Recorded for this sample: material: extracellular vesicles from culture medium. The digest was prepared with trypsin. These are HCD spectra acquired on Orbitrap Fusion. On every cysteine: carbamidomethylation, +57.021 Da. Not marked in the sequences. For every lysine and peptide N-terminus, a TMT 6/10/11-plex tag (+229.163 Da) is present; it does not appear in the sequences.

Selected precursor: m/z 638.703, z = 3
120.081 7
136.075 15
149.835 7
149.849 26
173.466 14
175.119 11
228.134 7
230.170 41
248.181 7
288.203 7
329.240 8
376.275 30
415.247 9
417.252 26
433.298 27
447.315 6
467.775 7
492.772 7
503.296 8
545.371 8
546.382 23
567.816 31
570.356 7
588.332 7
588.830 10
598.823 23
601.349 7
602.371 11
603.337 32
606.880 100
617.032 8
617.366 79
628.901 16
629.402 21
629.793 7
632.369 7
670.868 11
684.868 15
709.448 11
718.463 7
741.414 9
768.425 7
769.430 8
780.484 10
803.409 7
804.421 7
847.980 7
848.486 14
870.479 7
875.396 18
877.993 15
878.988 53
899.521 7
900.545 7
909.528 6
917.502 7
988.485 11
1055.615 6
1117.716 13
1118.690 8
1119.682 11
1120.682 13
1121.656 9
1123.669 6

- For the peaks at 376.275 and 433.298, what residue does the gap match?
  The residue mass of glycine (G) is 57.021, which matches the gap of 57.023.

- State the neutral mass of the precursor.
  1913.087 Da; that is (m/z − 1.00728) times 3.

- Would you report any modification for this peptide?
  Modifications to report: none.

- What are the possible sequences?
  1. MKDTAEAYLGK (99%)

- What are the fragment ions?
  230.170 intact tag, 603.337 b(7)^2+, 567.816 b(6)^2+, 376.275 y(1), 433.298 y(2), 417.252 b(3)^2+, 598.823 y(9)^2+, 546.382 y(3), 136.075 immonium Y, 684.868 b(8)^2+, 709.448 y(4), 780.484 y(5), 741.414 b(9)^2+, 503.296 b(5)^2+, 718.463 b(2), 467.775 b(4)^2+, 909.528 y(6)

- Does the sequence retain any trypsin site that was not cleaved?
  1 skipped, after K2.

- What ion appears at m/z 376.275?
  Ion: y(1). m/z: 376.275. Corresponds to the last residue (K), charge 1+.

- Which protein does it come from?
  Uncharacterized protein (CHLRE_02g080600v5, A0A2K3E0I1), residues 180 to 190; it is shared, with other genes numbering 1.

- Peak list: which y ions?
  y1, y2, y3, y4, y5, y6 and y9.